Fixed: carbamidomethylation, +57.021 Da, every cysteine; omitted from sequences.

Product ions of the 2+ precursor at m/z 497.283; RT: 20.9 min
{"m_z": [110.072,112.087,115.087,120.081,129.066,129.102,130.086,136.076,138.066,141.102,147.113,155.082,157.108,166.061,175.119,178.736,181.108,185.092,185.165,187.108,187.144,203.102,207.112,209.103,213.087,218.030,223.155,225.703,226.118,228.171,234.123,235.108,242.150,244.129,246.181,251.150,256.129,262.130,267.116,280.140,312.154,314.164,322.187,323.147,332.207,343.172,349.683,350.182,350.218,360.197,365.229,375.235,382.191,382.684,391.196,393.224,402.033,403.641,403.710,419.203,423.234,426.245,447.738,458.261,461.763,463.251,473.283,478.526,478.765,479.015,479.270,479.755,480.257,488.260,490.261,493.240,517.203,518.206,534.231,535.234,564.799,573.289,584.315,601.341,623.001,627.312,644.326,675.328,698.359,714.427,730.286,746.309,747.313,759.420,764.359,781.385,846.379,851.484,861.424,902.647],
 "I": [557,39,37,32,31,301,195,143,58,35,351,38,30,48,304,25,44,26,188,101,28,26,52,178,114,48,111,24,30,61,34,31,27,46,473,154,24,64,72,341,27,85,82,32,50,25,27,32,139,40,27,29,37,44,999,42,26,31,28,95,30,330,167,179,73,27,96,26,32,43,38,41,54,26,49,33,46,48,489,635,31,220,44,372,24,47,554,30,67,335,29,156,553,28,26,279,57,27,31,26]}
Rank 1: AAHIQINAR
Confidence in the match: very high, 99%
PTMs: none; Chemical formula: C42H72N16O12; Bonds covered: 7 of 8; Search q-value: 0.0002; Source protein: Drebrins and related actin binding proteins (A0A0F7SLZ2); Protein positions: 108-116; Species: Phaffia rhodozyma; Residues whose order the peaks leave open: N7-A8
Peak assignments: imm(H) at 110.072 | imm(R-NH3) at 112.087 | a2 at 115.087 | y1-H2O at 157.108 | y1 at 175.119 | b3-H2O at 262.130 | b3 at 280.140 | AHI internal at 322.187 | y3-NH3 at 343.172 | y3 at 360.197 | a4 at 365.229 | b4 at 393.224 | y7 2+ at 426.245 | y8 2+ at 461.763 | y4 at 473.283 | y5-NH3 at 584.315 | y5 at 601.341 | y6 at 714.427 | y7 at 851.484

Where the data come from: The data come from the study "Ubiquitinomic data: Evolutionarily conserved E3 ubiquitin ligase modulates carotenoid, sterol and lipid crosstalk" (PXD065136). The biological source of the sample is Phaffia rhodozyma. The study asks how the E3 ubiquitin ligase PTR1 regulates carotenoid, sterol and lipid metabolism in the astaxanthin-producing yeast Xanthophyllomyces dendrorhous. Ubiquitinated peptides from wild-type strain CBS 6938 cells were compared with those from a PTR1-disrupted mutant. Recorded for this sample: strain: CBS 6938; genotype: wild type; material: cells; time: 12 h culture; extract: K-ε-GG ubiquitin remnant peptide enrichment. Digested with trypsin. The measurements used Q Exactive HF-X as the mass spectrometer and HCD for fragmentation.